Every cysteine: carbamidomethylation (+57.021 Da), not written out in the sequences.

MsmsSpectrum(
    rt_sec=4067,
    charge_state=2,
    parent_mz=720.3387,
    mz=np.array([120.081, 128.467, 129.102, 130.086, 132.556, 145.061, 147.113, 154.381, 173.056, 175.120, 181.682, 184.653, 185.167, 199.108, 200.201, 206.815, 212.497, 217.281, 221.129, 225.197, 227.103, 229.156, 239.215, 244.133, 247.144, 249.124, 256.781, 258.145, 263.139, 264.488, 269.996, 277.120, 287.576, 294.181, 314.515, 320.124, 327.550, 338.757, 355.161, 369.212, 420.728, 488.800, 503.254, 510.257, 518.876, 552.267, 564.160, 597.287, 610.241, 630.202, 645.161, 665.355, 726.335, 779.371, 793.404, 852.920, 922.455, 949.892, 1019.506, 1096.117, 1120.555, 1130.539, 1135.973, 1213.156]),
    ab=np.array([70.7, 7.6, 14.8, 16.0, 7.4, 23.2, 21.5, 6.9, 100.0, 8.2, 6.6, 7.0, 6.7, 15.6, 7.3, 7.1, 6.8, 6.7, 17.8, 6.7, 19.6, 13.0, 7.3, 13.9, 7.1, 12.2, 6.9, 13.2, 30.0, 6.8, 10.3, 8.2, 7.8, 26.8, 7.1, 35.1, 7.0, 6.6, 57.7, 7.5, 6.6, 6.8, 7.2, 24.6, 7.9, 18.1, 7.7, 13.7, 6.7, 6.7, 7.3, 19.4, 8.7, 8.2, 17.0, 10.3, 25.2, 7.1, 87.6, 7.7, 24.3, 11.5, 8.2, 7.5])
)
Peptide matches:
1. (carb)-EFTPEQIEEFK (99%)
Bond coverage: 9 of 10
Fragment annotation: y1+ (147.113), y2+ (294.181), y4+ (552.267), y5+ (665.355), y6+ (793.404), y7+ (922.455), y8+ (1019.506), y8++ (510.257), y9+ (1120.555), b1+ (173.056), b2+ (320.124), y1-H2O+ (129.102), y1-NH3+ (130.086), a1+ (145.061), internal-TP (199.108), internal-FT-CO (221.129), internal-PE (227.103), internal-FT (249.124), internal-EF (277.120), internal-PEQ (355.161), internal-PEQIE (597.287), internal-PEQIEE (726.335), imm F (120.081)

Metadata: Sample from Homo sapiens. Experimental condition: clinical group: histologically normal; time: adult; material: heart; extract: basic reversed-phase peptide fractionation; method: basic reversed-phase fractionation, LTQ Orbitrap Elite; fraction: 10. How were the ions fragmented? By HCD.